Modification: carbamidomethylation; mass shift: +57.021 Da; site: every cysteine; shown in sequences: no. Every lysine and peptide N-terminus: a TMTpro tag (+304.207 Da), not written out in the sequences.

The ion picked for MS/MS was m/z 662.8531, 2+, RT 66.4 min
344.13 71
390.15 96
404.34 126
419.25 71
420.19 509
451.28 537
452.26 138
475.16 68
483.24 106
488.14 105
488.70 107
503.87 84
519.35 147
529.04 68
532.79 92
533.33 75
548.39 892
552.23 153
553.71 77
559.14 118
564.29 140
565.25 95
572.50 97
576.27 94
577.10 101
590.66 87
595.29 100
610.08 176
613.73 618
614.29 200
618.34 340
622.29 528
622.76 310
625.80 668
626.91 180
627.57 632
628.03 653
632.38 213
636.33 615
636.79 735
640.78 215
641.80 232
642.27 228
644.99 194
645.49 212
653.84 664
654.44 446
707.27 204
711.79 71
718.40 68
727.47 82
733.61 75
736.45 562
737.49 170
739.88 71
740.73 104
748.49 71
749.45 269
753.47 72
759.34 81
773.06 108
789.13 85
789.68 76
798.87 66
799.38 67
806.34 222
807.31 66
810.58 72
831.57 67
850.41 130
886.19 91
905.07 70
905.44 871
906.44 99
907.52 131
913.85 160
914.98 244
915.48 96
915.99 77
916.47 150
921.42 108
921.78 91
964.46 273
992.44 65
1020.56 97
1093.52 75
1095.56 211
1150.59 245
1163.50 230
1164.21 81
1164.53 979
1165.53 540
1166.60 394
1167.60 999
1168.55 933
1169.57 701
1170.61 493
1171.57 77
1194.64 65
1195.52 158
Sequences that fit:
* DVVMTNWR [99%]
Explained intensity: 18% | Bond coverage: 7 of 7 | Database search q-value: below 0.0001 | Residues whose order the peaks leave open: none
Fragment assignments:
- 475.16: y3
- 576.27: y4
- 707.27: y5
- 806.34: y6
- 905.44: y7
- 420.19: b1
- 519.35: b2
- 618.34: b3
- 749.45: b4
- 850.41: b5
- 964.46: b6
- 1150.59: b7
- 344.13: y2-NH3
- 653.84: precursor-H2O(2+)
- 807.31: y6 M+1
- 906.44: y7 M+1

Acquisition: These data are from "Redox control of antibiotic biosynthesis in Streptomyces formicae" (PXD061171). The biological source of the sample is Streptomyces formicae. Conditions of this sample: material: whole-cell biomass; medium: SFM agar; time: 5 days growth. Enzyme: trypsin. Tandem mass spectra were obtained on Orbitrap Eclipse by means of CID fragmentation. Fragment m/z values are accurate only to about 0.5.